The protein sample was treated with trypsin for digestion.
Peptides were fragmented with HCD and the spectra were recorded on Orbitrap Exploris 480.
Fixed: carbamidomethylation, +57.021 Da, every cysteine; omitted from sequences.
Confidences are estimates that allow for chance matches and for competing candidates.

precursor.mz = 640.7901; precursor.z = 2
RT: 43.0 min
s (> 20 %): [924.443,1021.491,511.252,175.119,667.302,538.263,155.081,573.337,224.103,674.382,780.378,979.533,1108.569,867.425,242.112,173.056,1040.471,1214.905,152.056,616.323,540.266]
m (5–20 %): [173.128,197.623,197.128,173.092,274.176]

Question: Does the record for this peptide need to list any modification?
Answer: No, none to report.

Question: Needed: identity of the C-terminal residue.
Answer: Arginine [R].

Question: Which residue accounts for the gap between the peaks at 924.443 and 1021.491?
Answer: Gap 97.048: proline (P), residue mass 97.053.

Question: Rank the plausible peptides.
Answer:
  DGSPGSLEAYER - 99%

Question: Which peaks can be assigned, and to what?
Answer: 175.12 (y1), 538.26 (y4), 667.30 (y5), 780.38 (y6), 867.43 (y7), 924.44 (y8), 1021.49 (y9), 511.25 (y9++), 173.06 (b2), 155.08 (int PG), 224.10 (int GSP-H2O), 242.11 (int GSP)

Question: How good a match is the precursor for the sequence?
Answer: Calculated m/z 640.7913 implies an error of -1.9 ppm.

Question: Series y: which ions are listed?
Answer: y1, y4, y5, y6, y7, y8 and y9.

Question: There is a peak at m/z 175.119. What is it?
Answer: Assignment for m/z 175.119: y1, i.e. the last residue (R), charge 1+.